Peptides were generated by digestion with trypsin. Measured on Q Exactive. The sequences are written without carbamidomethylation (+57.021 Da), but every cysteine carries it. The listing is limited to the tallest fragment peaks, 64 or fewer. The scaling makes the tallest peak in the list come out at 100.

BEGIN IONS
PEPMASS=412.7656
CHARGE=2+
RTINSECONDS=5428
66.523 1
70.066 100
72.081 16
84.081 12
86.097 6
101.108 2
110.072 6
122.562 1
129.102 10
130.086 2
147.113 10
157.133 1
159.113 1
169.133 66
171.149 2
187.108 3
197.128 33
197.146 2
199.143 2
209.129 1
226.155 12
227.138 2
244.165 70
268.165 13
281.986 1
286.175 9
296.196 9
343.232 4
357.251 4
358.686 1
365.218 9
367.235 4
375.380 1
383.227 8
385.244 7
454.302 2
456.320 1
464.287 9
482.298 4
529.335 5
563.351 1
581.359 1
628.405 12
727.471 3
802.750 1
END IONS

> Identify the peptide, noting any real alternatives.
PVVSVVPK
Probability correct: 0.99

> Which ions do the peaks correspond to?
70.066 is P immonium, 244.165 is y2, 169.133 is a2, 197.128 is b2, 72.081 is V immonium, 268.165 is internal VVS-H2O, 226.155 is y2-H2O, 628.405 is y6, 84.081 is K-NH3 immonium, 147.113 is y1, 129.102 is y1-H2O, 365.218 is b4-H2O, 296.196 is b3, 464.287 is b5-H2O, 286.175 is internal VVS, 383.227 is b4, 385.244 is internal VVSV, 529.335 is y5, 343.232 is y3, 482.298 is b5, 187.108 is internal VS, 727.471 is y7, 101.108 is K immonium, 130.086 is y1-NH3, 454.302 is a5, 227.138 is y2-NH3, 171.149 is internal VV-CO, 199.143 is internal VV, 581.359 is b6, 563.351 is b6-H2O, 159.113 is internal VS-CO

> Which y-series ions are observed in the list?
y1, y2, y3, y5, y6 and y7.